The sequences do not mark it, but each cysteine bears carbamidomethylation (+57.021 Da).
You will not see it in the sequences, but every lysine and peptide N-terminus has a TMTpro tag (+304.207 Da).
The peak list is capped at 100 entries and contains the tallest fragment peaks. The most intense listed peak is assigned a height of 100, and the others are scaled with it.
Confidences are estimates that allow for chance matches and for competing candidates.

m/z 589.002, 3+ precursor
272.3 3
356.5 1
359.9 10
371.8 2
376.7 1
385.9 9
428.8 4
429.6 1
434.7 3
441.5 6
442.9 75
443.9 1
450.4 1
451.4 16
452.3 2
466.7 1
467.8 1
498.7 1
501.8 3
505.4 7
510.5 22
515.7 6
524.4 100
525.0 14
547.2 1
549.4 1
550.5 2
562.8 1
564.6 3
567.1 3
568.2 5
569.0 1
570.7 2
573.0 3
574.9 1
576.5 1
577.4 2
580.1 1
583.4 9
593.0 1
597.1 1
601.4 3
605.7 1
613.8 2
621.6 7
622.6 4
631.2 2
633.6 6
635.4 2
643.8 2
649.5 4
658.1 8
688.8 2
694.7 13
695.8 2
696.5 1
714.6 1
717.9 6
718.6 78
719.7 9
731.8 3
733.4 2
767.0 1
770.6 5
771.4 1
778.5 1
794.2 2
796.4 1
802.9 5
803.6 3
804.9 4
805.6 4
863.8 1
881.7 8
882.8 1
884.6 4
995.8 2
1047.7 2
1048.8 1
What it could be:
1. AEQHNYPGIK (confidence 99%)
PTMs: only the fixed ones
Molecular formula: C67[13C]14H127N17[15N]4O22
Calculated mass: 1763.9816 Da
Explained intensity: 71%
Bond coverage: 8 of 9
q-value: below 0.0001
Precursor neutral mass: 1763.984 Da
Order not fixed by the main ion series: A1-E2
Labelled peaks: y4++ (359.9), b4++ (385.9), y5++ (441.5), b5++ (442.9), y1+ (451.4), y1+ isotope (452.3), b2+ (505.4), b6++ (524.4), y2+ (564.6), y7++ (567.1), b7++ (573.0), precursor-H2O+++ (583.4), b8++ (601.4), y3+ (621.6), y8++ (631.2), b3+ (633.6), b9++ (658.1), y4+ (718.6), y4+ isotope (719.7), b4+ (770.6), b4+ isotope (771.4), y5+ (881.7), y5+ isotope (882.8), b5+ (884.6), y6+ (995.8), b6+ (1047.7), b6+ isotope (1048.8)

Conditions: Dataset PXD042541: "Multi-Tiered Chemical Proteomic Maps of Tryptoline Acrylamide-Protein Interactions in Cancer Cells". Sample species: Homo sapiens. The study maps protein targets of stereochemically defined, alkyne-tagged tryptoline acrylamide electrophiles (stereoprobes) in human cancer cells. It combines protein-directed and cysteine-directed activity-based protein profiling of compound-treated cells. Each run appears to combine several compound treatments in one multiplexed sample. Conditions of this sample: strain: Ramos; material: cells. The digestion used trypsin. The fragmentation method was CID. Expect fragment mass errors of up to 0.5 m/z.